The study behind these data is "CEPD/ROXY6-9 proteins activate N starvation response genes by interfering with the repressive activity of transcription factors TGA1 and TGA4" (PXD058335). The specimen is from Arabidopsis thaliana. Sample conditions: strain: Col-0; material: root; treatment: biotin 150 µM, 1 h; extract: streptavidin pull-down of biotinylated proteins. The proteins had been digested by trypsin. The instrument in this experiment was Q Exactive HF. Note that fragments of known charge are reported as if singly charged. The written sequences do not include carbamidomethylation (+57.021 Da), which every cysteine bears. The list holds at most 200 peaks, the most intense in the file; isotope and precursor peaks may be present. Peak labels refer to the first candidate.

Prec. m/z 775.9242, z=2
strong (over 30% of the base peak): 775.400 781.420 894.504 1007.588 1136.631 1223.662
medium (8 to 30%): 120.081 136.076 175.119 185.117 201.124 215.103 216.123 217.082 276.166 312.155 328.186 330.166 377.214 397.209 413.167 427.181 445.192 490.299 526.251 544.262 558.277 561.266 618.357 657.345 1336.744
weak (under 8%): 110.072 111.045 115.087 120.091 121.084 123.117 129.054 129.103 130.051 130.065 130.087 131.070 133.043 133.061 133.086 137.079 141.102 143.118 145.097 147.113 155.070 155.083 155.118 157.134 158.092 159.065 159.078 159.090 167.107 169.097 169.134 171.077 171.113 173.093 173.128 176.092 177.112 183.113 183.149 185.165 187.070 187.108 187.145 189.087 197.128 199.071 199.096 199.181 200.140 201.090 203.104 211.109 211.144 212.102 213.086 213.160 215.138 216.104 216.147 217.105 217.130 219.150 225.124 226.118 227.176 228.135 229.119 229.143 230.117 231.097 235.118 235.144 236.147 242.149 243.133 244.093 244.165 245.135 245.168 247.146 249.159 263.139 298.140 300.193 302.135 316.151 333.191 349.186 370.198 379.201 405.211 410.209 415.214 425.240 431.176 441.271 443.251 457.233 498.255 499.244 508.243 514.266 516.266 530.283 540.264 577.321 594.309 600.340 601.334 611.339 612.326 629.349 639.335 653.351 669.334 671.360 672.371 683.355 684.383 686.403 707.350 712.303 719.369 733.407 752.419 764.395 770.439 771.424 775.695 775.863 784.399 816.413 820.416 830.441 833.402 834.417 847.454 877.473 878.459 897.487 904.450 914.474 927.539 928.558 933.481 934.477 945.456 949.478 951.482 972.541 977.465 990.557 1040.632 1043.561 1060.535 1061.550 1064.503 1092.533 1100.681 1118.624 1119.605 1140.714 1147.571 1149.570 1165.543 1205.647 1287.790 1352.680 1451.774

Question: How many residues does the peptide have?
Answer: Its length is 13 residues.

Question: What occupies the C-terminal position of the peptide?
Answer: Arginine, R.

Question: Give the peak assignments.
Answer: [(175.119, "y1 +R"), (276.166, "y2 +T"), (377.214, "y3 +T"), (490.299, "y4 +I"), (618.357, "y5 +Q"), (781.420, "y6 +Y"), (894.504, "y7 +L"), (1007.588, "y8 +I"), (1136.631, "y9 +E"), (1223.662, "y10 +S"), (1336.744, "y11 +L"), (1451.774, "y12 +D"), (215.103, "b2 +VD"), (328.186, "b3 +L"), (415.214, "b4 +S"), (544.262, "b5 +E"), (657.345, "b6 +I"), (1061.550, "b9 +LYQ"), (158.092, "y1-NH3"), (600.340, "y5-H2O"), (601.334, "y5-NH3"), (764.395, "y6-NH3"), (877.473, "y7-NH3"), (990.557, "y8-NH3"), (1118.624, "y9-H2O"), (1119.605, "y9-NH3"), (1205.647, "y10-H2O"), (397.209, "b4-H2O"), (526.251, "b5-H2O"), (639.335, "b6-H2O"), (752.419, "b7-H2O"), (187.108, "a2"), (300.193, "a3"), (516.266, "a5"), (629.349, "a6"), (173.128, "int(LS-CO)"), (183.113, "int(LS-H2O)"), (187.145, "int(IT-CO)"), (189.087, "int(SE-CO)"), (197.128, "int(IT-H2O)"), (199.071, "int(SE-H2O)"), (199.181, "int(IL-CO)"), (201.124, "int(LS)"), (203.104, "int(TT)"), (215.138, "int(IT)"), (217.082, "int(SE)"), (225.124, "int(EI-H2O)"), (227.176, "int(IL)"), (229.119, "int(DL)"), (242.149, "int(QI)"), (243.133, "int(EI)"), (298.140, "int(DLS-H2O)"), (312.155, "int(LSE-H2O)"), (316.151, "int(DLS)"), (330.166, "int(LSE)"), (405.211, "int(LYQ)"), (443.251, "int(LSEI)"), (445.192, "int(DLSE)"), (136.076, "Y immonium"), (137.079, "Y immonium M+1"), (216.104, "b2 M+1")]

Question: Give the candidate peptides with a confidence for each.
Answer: VDLSEILYQITTR 99%